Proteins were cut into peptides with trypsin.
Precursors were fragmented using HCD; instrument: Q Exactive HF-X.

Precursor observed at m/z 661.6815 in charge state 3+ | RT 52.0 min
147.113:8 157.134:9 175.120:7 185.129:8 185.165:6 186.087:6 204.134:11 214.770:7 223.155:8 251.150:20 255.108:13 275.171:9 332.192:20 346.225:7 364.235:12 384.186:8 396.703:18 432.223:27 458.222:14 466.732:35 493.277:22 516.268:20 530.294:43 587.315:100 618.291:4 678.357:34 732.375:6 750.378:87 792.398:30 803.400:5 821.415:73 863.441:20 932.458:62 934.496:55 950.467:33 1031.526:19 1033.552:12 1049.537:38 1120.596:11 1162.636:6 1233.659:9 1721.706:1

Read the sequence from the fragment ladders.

The 3+ precursor at m/z 661.6815 corresponds to a neutral mass of 1982.023 Da.

y fragments, read from the C-terminus, starting with one water and one proton (19.018):
y1 147.113: +128.095 = K
y2 204.134: +57.021 = G
y3 275.171: +71.037 = A
y4 332.192: +57.021 = G
y6 530.294: +198.102 = a gap that could be P + T
y7 587.315: +57.021 = G
y8 750.378: +163.063 = Y
y9 821.415: +71.037 = A
y10 934.496: +113.081 = L/I
y12 1120.596: +186.100 = a gap that could be S + V
Final y -> MH+: 862.43 = an unread stretch

b series, reading in from the N-terminus, initial value a proton (1.007):
b2 251.150: +250.143 = a gap that could be H + L/I
b3 364.235: +113.085 = L/I
b4 493.277: +129.042 = E
b6 678.357: +185.080 = a gap that could be A + N, or G + Q
b7 792.398: +114.041 = N
b8 863.441: +71.043 = A
b9 950.467: +87.026 = S
b10 1049.537: +99.070 = V
b12 1233.659: +184.122 = a gap that could be A + L/I

So far the sequence reads [gap 250.143]LE[gap 185.080]NASVLAYG[gap 198.102]GAGK, with masses in place of the unread parts. L = Leu or Ile.

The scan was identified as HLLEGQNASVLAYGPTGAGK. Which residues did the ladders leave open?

250.143: HL, 250.143 by calculation
185.080: GQ, 185.080 by calculation
198.102: PT, 198.100 by calculation
Total: 1982.022 Da calculated, 1982.023 Da from the precursor.

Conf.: very high, 99%
Peaks accounted for:
147.113  y1
204.134  y2
275.171  y3
332.192  y4
530.294  y6
587.315  y7
750.378  y8
821.415  y9
934.496  y10
1120.596  y12
251.150  b2
364.235  b3
493.277  b4
678.357  b6
792.398  b7
396.703  b7++
863.441  b8
432.223  b8++
950.467  b9
1049.537  b10
1233.659  b12
732.375  y8-H2O
803.400  y9-H2O
346.225  b3-H2O
932.458  b9-H2O
466.732  b9-H2O++
1031.526  b10-H2O
516.268  b10-H2O++
223.155  a2
157.134  int. LA-CO
185.129  int. LA
186.087  int. GQ
384.186  int. PTGAG